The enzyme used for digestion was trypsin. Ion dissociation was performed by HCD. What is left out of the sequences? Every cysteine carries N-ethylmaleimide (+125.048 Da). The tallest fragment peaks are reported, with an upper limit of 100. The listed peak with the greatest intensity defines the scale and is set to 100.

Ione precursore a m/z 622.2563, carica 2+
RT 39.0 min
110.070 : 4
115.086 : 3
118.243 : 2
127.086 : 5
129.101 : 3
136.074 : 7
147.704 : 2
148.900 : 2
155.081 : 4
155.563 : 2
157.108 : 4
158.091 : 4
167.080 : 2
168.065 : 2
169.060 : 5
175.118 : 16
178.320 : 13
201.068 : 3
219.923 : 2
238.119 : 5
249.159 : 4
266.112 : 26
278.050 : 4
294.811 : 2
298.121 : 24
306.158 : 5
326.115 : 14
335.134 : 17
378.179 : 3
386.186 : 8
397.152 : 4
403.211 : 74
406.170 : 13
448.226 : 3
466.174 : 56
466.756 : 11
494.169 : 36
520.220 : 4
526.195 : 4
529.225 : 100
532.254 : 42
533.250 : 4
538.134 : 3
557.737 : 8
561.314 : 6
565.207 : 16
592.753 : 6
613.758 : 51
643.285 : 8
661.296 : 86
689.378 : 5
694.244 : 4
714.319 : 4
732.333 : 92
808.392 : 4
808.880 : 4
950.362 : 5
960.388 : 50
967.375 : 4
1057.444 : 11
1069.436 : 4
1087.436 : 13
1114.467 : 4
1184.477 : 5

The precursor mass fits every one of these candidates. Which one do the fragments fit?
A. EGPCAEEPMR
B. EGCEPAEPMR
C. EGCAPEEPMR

A fits best. A count of matched b and y ions gives 11 for A, 8 for B and 9 for C.

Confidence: almost certain, 99%
Explained peaks: y8^2 at 529.23, y6 at 732.33, y5 at 661.30, y3 at 403.21, y7 at 960.39, y4 at 532.25, b4-H2O at 494.17, b3-H2O at 266.11, int(PC-CO) at 298.12, y1 at 175.12, b5-H2O at 565.21, int(PC) at 326.12, y8 at 1057.44, y9^2 at 557.74, y3-NH3 at 386.19, y5-H2O at 643.29, b2-H2O at 169.06, int(GP-CO) at 127.09, y2 at 306.16, int(PCA) at 397.15, y1-H2O at 157.11, y8-H2O^2 at 520.22, b6-H2O at 694.24, y6-H2O at 714.32, int(PCAE) at 526.20, y1-NH3 at 158.09, int(GP) at 155.08, y9 at 1114.47